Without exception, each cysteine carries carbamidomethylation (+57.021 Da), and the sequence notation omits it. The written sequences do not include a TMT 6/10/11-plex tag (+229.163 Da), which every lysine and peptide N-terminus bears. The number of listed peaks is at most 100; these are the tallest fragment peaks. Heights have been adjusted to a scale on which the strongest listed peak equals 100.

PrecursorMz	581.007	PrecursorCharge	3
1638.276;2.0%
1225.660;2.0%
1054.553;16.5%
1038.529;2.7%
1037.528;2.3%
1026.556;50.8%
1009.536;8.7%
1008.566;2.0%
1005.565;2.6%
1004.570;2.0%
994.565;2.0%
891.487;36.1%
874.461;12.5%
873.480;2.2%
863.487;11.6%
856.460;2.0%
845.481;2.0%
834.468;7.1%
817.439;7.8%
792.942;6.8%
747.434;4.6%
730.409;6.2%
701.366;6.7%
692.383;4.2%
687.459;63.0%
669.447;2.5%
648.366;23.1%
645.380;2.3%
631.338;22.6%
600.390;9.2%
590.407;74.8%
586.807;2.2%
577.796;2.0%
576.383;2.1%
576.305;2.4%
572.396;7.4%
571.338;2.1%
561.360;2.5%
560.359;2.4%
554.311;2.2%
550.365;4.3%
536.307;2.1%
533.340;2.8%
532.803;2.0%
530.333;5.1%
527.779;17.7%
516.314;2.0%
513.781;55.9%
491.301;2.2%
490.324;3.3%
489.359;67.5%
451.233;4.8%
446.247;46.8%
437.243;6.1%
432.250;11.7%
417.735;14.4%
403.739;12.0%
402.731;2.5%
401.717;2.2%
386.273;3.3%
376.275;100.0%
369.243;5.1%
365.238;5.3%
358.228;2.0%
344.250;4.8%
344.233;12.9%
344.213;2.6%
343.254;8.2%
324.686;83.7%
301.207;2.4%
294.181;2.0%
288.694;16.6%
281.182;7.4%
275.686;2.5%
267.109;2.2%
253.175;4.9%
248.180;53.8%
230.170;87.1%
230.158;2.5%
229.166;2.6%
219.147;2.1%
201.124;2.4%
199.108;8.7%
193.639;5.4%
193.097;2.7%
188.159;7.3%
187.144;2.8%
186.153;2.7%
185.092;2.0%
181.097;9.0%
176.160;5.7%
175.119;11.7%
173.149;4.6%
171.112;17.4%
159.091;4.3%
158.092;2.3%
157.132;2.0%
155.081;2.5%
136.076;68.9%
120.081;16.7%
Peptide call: RFDVSGYPTLK (50%) or RFDVSGYPTIK (50%)
The I/L forms fit the peaks equally well.
Observed mass: 1739.999 Da
What each peak is, taking the likeliest candidate:
ion	m/z
F immonium	120.081
Y immonium	136.076
PT-CO internal	171.112
PT-H2O internal	181.097
b1 2+	193.639
PT internal	199.108
cleaved tag	230.170
b3 2+	324.686
y4 2+	344.233
y1	376.275
b1	386.273
b5 2+	417.735
b6-H2O 2+	437.243
b6 2+	446.247
y2	489.359
b2-NH3	516.314
b7 2+	527.779
b2	533.340
y3-H2O	572.396
b8 2+	576.305
y3	590.407
b3-NH3	631.338
b3	648.366
y4-H2O	669.447
y4	687.459
b4-NH3	730.409
b4	747.434
b5-NH3	817.439
b5	834.468
a6	863.487
b6-H2O	873.480
b6-NH3	874.461
b6	891.487
a7	1026.556
b7-NH3	1037.528
b7-NH3 M+1	1038.529
b7	1054.553

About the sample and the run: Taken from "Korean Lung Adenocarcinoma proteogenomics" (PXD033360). Taxonomy: Homo sapiens. Recorded for this sample: material: lung tissue; clinical group: never-smoker lung adenocarcinoma without EGFR or ALK alteration; extract: tryptic peptides, high-pH reversed-phase fraction, global proteome; fraction: 21. The protease used was trypsin. MS instrument: Q Exactive | fragmentation: HCD.